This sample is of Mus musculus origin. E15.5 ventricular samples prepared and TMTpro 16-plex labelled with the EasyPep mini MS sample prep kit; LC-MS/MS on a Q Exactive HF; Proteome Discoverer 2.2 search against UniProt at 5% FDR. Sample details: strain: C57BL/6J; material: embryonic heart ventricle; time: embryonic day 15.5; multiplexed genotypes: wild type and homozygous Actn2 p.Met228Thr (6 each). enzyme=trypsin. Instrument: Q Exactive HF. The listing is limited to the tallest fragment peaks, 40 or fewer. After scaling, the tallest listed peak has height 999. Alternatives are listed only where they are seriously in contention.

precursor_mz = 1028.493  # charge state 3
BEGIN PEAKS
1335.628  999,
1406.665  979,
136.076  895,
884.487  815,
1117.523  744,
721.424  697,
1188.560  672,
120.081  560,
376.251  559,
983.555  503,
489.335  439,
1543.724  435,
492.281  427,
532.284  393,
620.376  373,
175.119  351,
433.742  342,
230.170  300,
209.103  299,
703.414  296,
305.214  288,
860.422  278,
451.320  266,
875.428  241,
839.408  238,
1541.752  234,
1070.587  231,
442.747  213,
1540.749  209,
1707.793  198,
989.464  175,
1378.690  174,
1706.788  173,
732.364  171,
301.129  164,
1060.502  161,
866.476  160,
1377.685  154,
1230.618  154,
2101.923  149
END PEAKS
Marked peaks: [(175.119, "y1"), (532.284, "y5"), (732.364, "y7"), (860.422, "y8"), (989.464, "y9"), (1060.502, "y10"), (1117.523, "y11"), (1188.560, "y12"), (1335.628, "y13"), (1406.665, "y14"), (1543.724, "y15"), (1706.788, "y16"), (376.251, "b1"), (489.335, "b2"), (620.376, "b3"), (721.424, "b4"), (884.487, "b5"), (983.555, "b6"), (1070.587, "b7"), (1230.618, "b8"), (1377.685, "b9"), (1540.749, "b10"), (839.408, "b11++"), (703.414, "b4-H2O"), (866.476, "b5-H2O"), (209.103, "int HA"), (301.129, "int YH"), (120.081, "imm. F"), (136.076, "imm. Y"), (305.214, "cleaved tag"), (1378.690, "b9 M+1"), (1541.752, "b10 M+1"), (1707.793, "y16 M+1")]
Peptide: (tmtpro)-AIMTYVSC(cam)FYHAFAGAEQAETAANR
ID confidence: firm, 99%
Modified residues: a TMTpro tag on the N-terminus and carbamidomethylation on C8
Elemental formula: C130[13C]7H204N34[15N]2O41S2
Share of listed intensity explained: 87%
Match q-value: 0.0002
Order not fixed by the main ion series: A19-E20, T21-N24